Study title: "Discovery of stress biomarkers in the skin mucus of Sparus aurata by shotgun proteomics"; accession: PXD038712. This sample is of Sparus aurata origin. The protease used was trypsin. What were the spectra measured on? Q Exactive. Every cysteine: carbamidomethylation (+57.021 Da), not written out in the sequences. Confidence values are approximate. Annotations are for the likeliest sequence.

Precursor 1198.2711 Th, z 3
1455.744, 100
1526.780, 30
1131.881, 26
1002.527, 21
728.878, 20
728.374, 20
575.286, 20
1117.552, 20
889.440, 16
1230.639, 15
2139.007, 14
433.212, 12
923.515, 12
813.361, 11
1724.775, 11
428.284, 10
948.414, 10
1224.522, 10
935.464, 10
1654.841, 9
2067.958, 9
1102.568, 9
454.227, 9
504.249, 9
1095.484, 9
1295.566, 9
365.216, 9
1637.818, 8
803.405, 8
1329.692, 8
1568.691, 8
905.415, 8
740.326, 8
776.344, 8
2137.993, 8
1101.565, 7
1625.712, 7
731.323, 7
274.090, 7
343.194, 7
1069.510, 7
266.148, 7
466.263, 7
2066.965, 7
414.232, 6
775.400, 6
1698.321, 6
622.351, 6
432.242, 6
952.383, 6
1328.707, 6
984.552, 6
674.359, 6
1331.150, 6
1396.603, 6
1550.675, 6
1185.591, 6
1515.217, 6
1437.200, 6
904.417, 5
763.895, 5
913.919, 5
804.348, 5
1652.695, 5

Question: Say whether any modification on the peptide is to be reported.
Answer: None to report.

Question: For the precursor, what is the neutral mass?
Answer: 3591.791 Da; that is (m/z − 1.00728) times 3.

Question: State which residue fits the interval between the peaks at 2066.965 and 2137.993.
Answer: Peak-to-peak difference 71.028; matches alanine (A), residue mass 71.037.

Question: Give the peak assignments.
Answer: [(1455.744, "y(15)"), (1526.780, "y(16)"), (1002.527, "y(11)"), (728.878, "y(15)++ 13C"), (728.374, "y(15)++"), (575.286, "y(7)"), (1117.552, "y(12)"), (889.440, "y(10)"), (1230.639, "y(13)"), (2139.007, "b(20) 13C"), (433.212, "y(5)"), (813.361, "b(15)++"), (1724.775, "b(16)"), (948.414, "b(8)"), (1224.522, "b(10)"), (1654.841, "y(17)"), (2067.958, "b(19) 13C"), (454.227, "int(PQLD)"), (504.249, "y(6)"), (1095.484, "b(9)"), (1295.566, "b(11)"), (1568.691, "b(14)"), (740.326, "b(13)-H2O++"), (2137.993, "b(20)"), (1625.712, "b(15)"), (343.194, "int(TLQ)"), (1069.510, "b(20)++"), (2066.965, "b(19)"), (414.232, "int(TLQA)"), (775.400, "y(9)"), (674.359, "y(8)"), (1396.603, "b(12)"), (1550.675, "b(14)-H2O"), (904.417, "b(17)-H2O++"), (763.895, "y(16)++"), (804.348, "b(15)-H2O++")]

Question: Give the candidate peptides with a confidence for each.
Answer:
1) YAGQYEHVFEATTAGVTLQAPQLDINTVAAGGGSR | 90%